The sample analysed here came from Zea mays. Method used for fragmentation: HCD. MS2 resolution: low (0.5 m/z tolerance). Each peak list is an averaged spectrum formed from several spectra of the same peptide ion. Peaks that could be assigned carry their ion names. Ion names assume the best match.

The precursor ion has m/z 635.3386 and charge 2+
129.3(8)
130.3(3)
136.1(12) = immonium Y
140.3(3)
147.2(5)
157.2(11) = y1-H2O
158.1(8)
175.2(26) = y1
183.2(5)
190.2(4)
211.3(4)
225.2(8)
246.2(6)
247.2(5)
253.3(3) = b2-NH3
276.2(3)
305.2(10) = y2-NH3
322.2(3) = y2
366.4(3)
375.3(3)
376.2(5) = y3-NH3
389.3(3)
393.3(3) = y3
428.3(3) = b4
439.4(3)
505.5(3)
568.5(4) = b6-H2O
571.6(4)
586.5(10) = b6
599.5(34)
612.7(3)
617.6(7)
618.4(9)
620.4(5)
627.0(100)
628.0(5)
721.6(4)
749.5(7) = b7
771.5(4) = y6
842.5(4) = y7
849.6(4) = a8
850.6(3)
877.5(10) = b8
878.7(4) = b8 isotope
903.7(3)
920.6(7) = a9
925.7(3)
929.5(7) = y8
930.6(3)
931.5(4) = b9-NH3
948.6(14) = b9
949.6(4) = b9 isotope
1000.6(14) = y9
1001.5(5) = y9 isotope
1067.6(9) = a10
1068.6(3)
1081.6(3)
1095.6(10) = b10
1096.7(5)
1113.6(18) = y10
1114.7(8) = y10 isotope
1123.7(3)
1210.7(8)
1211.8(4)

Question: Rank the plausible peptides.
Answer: RLASASYQAFR [confident]

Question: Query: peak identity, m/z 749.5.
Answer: The annotation at m/z 749.5 is b7, which stands for the first 7 residues (RLASASY), charge 1+.